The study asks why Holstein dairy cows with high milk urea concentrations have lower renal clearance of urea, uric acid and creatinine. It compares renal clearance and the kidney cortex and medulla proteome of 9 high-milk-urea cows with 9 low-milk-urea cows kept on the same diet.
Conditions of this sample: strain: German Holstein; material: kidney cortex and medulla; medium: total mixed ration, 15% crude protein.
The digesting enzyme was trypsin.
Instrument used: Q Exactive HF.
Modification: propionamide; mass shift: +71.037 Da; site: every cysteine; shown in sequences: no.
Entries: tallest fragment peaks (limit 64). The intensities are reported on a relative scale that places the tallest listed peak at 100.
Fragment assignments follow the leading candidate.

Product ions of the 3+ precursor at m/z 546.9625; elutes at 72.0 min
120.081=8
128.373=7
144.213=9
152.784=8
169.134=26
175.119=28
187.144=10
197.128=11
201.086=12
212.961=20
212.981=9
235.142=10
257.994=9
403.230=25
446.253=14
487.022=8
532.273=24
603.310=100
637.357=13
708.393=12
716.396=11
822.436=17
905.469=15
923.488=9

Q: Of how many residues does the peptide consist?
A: 15 residues.

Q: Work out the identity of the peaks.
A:
* 175.119 = y1+
* 403.230 = y3+
* 532.273 = y4+
* 603.310 = y5+
* 716.396 = y6+
* 197.128 = b2+
* 637.357 = b6+
* 708.393 = b7+
* 822.436 = b8+
* 923.488 = b9+
* 905.469 = b9-H2O+
* 169.134 = a2+
* 201.086 = AE internal

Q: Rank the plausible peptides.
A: {"VPPETLANTLAELDR": "98%"}